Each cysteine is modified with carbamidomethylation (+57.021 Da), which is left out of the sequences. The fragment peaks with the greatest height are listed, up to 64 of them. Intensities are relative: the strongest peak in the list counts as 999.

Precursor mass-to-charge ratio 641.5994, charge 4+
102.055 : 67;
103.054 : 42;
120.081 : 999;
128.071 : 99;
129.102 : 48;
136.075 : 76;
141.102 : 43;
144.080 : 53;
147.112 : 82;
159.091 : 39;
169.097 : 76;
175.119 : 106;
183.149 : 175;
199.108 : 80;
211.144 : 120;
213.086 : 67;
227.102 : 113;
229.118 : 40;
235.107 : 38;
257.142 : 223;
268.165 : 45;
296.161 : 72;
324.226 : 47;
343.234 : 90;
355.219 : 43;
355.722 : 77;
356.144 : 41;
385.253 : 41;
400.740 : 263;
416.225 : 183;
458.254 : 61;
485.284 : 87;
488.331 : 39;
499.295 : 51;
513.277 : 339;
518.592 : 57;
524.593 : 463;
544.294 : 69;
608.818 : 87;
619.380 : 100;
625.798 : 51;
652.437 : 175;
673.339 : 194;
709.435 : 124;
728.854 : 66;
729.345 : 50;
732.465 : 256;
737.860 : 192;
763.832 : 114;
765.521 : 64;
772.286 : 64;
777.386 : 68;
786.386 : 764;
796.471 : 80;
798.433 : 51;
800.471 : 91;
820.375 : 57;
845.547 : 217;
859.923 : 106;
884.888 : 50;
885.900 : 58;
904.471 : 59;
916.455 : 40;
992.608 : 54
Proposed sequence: LPPTPLLLFPEEEATN[+0.9840]GREGLLR
Match probability: 99%
PTMs: deamidation on N16 | Molecular formula: C116H187N29O36 | Backbone bonds with an ion: 12 of 22 | Precursor neutral mass: 2562.368 Da
Assigned peaks: Imm-F 120.081, y(14)++ 786.386, y(14)+++ 524.593, y(7)++ 400.740, b(7) 732.465, b(8) 845.547, y(12)++ 673.339, y(13)++ 737.860, a(2) 183.149, b(2) 211.144, int. PE 227.102, y(1) 175.119, y(15)++ 859.923, b(6) 619.380, y(7) 800.471, y(11)++ 608.818, int. PT 199.108, int. PPT 296.161, y(10)++ 544.294, y(14)-H2O++ 777.386, Imm-E 102.055, y(13)-H2O++ 728.854, y(8)++ 458.254, b(9) 992.608, y(13)-NH3++ 729.345, int. PLL 324.226, int. PEE 356.144, y(16)++ 916.455

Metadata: The sample derives from Homo sapiens. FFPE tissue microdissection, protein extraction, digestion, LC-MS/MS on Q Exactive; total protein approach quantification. Recorded for this sample: material: colorectal tissue, microdissected cells (FFPE); clinical group: adenoma. Protein digestion was performed with trypsin. Fragmentation was carried out by HCD.